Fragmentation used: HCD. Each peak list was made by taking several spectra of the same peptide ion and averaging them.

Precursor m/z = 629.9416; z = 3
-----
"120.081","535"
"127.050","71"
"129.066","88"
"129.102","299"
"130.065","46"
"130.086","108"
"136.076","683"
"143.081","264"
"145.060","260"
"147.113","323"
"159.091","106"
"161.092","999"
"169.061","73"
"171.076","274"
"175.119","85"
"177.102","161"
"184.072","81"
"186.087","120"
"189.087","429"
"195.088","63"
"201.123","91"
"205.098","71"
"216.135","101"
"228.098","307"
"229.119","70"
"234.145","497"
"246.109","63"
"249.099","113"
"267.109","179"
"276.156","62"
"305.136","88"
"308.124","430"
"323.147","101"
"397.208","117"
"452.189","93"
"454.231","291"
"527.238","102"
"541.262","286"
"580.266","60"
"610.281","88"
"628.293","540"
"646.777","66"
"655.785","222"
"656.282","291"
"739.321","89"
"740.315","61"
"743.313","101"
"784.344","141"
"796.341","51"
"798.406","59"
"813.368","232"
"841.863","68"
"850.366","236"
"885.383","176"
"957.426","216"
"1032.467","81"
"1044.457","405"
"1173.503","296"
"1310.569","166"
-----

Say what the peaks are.
120.081: imm(F), 127.050: SG-18 internal, 129.102: y1-18, 130.086: y1-17, 136.076: imm(Y), 145.060: SG internal, 147.113: y1, 161.092: a2, 171.076: b2-18, 177.102: GF-28 internal, 186.087: GQ internal, 189.087: b2, 205.098: GF internal, 216.135: y2-18, 228.098: b3-18, 234.145: y2, 246.109: b3, 249.099: HE-18 internal, 267.109: HE internal, 308.124: SGY internal, 323.147: GQH internal, 397.208: y3, 452.189: GQHE internal, 454.231: y4, 541.262: y5, 610.281: y6-18, 628.293: y6, 646.777: y13-18^2+, 655.785: y13^2+, 656.282: y13^2+ iso1, 739.321: y7-17, 740.315: y7-17 iso1, 796.341: y8-17, 813.368: y8, 841.863: y17-17^2+, 850.366: y17^2+, 957.426: y10, 1044.457: y11, 1173.503: y12, 1310.569: y13

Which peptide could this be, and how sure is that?
1. TSGFGQHESGSGQSSGYSK, probability 99%

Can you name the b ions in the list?
b2 and b3.

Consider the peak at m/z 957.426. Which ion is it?
The ion y10 gives the peak at m/z 957.426; it corresponds to the last 10 residues (GSGQSSGYSK), charge 1+.